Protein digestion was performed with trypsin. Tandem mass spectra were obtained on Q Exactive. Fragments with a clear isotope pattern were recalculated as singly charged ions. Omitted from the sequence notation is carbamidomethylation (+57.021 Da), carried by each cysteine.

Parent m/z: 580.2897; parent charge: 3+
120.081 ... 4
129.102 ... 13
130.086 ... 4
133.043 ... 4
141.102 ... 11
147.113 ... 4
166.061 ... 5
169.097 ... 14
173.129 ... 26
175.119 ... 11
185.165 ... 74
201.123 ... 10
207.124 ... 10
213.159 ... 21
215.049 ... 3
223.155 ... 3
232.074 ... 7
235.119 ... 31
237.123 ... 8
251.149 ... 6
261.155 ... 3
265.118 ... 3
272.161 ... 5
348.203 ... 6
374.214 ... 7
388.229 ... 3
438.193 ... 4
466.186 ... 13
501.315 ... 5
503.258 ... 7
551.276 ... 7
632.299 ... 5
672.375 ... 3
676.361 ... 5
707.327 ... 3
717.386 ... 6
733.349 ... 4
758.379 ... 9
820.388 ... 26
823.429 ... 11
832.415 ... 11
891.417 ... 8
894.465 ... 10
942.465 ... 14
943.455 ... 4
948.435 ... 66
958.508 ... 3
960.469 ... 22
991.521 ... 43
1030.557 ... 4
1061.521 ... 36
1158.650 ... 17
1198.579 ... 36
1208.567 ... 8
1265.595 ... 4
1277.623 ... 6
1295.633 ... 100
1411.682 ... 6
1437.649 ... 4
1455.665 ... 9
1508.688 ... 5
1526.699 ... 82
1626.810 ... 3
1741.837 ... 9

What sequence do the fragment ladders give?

With m/z 580.2897 and charge 3+, the precursor has a neutral mass of 1737.847 Da.

y series, read from the C-terminus, beginning at water plus a proton (19.018):
y1 175.119: +156.101 = R
y3 374.214: +199.095 = a gap that fits A + Q (order open)
y4 503.258: +129.044 = E
y5 632.299: +129.041 = E
y6 733.349: +101.050 = T
y8 891.417: +158.068 = a gap that fits A + S, or G + T (order open)
y9 948.435: +57.018 = G
y10 1061.521: +113.086 = L/I
y11 1198.579: +137.058 = H
y12 1295.633: +97.054 = P
y13 1455.665: +160.032 = C(+57.02)
y14 1526.699: +71.034 = A
Delta (MH+ - last y): 212.16 = a gap that fits L/I + V (order open)

These singly charged ions give only part of the sequence: <gap 212.16>ACPHLG<gap 158.068>TEE<gap 199.095>R. L stands for leucine or isoleucine, which have the same mass.

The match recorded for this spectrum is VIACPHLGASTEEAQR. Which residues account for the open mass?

212.16: VI, 212.152 by calculation
158.068: AS, 158.069 by calculation
199.095: AQ, 199.096 by calculation
Its calculated mass is 1737.847 Da, and the precursor gives 1737.847.

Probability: 0.99
Assignments: y12 1295.633, y14 1526.699, a2 185.165, y9 948.435, y10 1061.521, y11 1198.579, internal PH 235.119, b2 213.159, internal ACPH 466.186, y1 175.119, internal PH-CO 207.124, y13 1455.665, y8 891.417, y4 503.258, y3 374.214, internal AC 232.074, y12-H2O 1277.623, internal HL 251.149, internal PHL 348.203, y5 632.299, y14-H2O 1508.688, y6 733.349, imm C(cam) 133.043, y13-H2O 1437.649, internal HL-CO 223.155